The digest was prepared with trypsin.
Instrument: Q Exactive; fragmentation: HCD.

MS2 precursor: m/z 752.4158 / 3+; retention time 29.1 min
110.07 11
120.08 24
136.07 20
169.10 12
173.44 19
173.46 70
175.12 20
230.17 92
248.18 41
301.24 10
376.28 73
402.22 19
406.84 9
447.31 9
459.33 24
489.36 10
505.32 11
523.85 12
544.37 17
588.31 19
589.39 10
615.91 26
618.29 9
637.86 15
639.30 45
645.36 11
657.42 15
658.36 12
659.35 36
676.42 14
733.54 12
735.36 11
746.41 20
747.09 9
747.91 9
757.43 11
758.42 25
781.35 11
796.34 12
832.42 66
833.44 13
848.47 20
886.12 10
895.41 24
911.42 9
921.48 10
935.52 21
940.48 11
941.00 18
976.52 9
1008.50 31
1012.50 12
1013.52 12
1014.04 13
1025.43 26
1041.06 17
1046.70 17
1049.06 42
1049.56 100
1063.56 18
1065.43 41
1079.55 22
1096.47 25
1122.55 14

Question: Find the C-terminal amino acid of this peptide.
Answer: Residue: lysine (K).

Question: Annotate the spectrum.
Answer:
- y1 +K[TMT6plex], 376.28
- y2 +K[TMT6plex], 733.54
- y4^2 +AL, 459.33
- y5 +E, 1046.70
- y5^2, 523.85
- y7^2 +AI, 615.91
- b2 +[TMT6plex]-GN[Deamidated], 402.22
- b4 +ES, 618.29
- b5 +Y, 781.35
- b7 +ED, 1025.43
- b8 +A, 1096.47
- b13^2, 940.48
- y13-NH3^2, 976.52
- p-H2O^3, 746.41
- immonium Y, 136.07
- cleaved tag, 230.17

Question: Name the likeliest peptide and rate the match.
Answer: [TMT6plex]-GN[Deamidated]ESYEDAIEALK[TMT6plex]K[TMT6plex]
Confidence: 98%